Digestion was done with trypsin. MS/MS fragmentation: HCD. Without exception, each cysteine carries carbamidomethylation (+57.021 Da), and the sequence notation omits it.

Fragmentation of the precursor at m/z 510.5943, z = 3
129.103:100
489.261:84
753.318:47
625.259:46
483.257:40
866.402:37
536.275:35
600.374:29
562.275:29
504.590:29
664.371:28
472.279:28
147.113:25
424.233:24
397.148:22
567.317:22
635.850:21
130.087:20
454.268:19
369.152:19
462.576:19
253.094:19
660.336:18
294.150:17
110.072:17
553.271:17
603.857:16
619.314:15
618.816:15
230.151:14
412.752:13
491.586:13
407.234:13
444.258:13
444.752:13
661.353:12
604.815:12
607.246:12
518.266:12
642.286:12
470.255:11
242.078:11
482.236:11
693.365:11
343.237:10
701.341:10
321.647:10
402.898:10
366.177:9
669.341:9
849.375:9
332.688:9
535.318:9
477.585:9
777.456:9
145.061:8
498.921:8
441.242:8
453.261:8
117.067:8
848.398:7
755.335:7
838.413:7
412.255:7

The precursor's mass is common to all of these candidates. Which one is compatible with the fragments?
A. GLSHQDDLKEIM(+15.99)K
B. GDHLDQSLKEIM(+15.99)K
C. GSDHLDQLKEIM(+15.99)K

C: GSDHLDQLKEIM(+15.99)K.

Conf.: 99%
Peak identities: 110.072: imm. H; 117.067: a2; 129.103: y1-H2O; 130.087: y1-NH3; 145.061: b2; 147.113: y1; 230.151: y2-CH4SO; 242.078: b3-H2O; 253.094: internal DH; 294.150: y2; 332.688: y5^2; 343.237: y3-CH4SO; 366.177: internal DHL; 369.152: a4; 397.148: b4; 407.234: y3; 424.233: y10^3; 444.258: y7-H2O^2; 444.752: y7-NH3^2; 453.261: y7^2; 462.576: y11^3; 472.279: y4-CH4SO; 489.261: precursor-CH4SO^3; 491.586: y12^3; 504.590: precursor-H2O^3; 518.266: y4-H2O; 535.318: y9-CH4SO^2; 536.275: y4; 553.271: b10-H2O^2; 562.275: b10^2; 567.317: y9^2; 600.374: y5-CH4SO; 607.246: b6-H2O; 618.816: b11^2; 619.314: b11^2 M+1; 625.259: b6; 635.850: y10^2; 664.371: y5; 693.365: y11^2; 753.318: b7; 777.456: y6; 838.413: a8; 848.398: b8-H2O; 849.375: b8-NH3; 866.402: b8